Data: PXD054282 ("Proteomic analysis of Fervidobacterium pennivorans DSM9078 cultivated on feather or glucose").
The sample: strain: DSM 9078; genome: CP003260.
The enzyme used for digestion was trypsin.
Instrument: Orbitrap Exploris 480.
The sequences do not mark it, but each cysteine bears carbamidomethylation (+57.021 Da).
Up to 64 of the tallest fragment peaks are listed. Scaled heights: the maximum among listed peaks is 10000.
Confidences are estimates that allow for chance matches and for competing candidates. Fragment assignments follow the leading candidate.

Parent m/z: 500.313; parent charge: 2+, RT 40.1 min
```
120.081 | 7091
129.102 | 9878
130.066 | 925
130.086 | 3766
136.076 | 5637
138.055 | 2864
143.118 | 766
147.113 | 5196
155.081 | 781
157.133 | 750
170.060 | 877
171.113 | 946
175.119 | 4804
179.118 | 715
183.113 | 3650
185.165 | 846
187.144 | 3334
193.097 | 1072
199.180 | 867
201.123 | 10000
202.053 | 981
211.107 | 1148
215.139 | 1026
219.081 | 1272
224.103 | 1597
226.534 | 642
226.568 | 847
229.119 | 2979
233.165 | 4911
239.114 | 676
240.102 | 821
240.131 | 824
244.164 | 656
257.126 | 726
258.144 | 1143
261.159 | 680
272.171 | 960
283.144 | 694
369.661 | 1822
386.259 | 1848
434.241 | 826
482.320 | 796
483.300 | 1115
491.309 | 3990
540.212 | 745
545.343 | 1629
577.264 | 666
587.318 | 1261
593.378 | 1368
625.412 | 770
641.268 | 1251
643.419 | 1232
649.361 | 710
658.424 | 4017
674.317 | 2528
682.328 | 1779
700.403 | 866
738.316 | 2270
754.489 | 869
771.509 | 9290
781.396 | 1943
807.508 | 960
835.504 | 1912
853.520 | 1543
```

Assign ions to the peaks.
147.113 → y1 +K
545.343 → y4 +RLE
658.424 → y5 +L
771.509 → y6 +L
386.259 → y6^2
229.119 → b2 +EV
853.520 → b7
129.102 → y1-H2O
130.086 → y1-NH3
258.144 → y2-H2O
754.489 → y6-NH3
211.107 → b2-H2O
593.378 → b5-H2O
835.504 → b7-H2O
201.123 → a2
491.309 → parent-H2O^2

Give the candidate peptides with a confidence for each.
{"EVLLRLEK": "99%"}

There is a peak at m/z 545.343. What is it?
The m/z 545.343 peak is y4, meaning the last 4 residues (RLEK), charge 1+.

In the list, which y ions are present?
y1, y4, y5 and y6.